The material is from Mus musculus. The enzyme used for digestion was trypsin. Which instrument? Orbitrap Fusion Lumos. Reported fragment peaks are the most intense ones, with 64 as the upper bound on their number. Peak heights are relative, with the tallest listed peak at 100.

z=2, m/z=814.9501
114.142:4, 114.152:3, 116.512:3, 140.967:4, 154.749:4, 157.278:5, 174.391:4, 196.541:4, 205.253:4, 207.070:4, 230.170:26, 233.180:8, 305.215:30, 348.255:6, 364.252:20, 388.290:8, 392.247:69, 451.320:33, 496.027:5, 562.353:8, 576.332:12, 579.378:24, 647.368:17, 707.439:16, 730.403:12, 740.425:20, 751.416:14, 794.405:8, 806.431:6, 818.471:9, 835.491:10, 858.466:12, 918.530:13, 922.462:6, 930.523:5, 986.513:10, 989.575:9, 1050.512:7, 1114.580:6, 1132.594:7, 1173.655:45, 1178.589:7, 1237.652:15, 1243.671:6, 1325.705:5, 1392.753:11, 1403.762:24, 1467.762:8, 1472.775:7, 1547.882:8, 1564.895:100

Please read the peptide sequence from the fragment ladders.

The precursor appears at m/z 814.9501 with charge 2+; its neutral mass is 1627.886 Da.

Reading from the C-terminal end, the y series starts at water plus a proton (19.018):
y1 451.320: +432.302 = K(+304.21)
y2 579.378: +128.058 = Q
y3 707.439: +128.061 = Q
y4 835.491: +128.052 = Q
y 1237.652: +402.161 = unidentified residues
MH+ - last y ion: 391.24 = S with the terminal +304.21

b ladder, read from the N-terminal end, beginning with a proton (1.007):
b1 392.247: +391.240 = S with the terminal +304.21
b3 576.332: +184.085 = a gap that fits P + S (order open)
b4 647.368: +71.036 = A
b5 794.405: +147.037 = M(+15.99)
b6 922.462: +128.057 = Q
b7 1050.512: +128.050 = Q
b8 1178.589: +128.077 = Q
Subtract the last b ion from the whole peptide (MH+, less water): 432.29 = K(+304.21)

Putting the steps together: (+304.21)-S(184.085 Da)AM(+15.99)QQQK(+304.21). This is not a full sequence.

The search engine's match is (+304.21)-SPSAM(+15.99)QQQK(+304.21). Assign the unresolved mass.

184.085 = PS (calculated 184.085)
Total: 1627.885 Da calculated, 1627.886 Da from the precursor.

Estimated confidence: 99%
Peak assignments: b_1 392.247, y_8-CH4SO 1173.655, y_1 451.320, cleaved tag 305.215, y_2 579.378, a_1 364.252, b_4 647.368, y_3 707.439, y_8 1237.652, y_5-CH4SO 918.530, b_3 576.332, b_5-CH4SO 730.403, b_6-CH4SO 858.466, y_4 835.491, y_4-NH3 818.471, y_6-CH4SO 989.575, b_5 794.405, y_2-NH3 562.353, b_8 1178.589, b_7 1050.512, p-NH3²⁺ 806.431, b_6 922.462, b_8-CH4SO 1114.580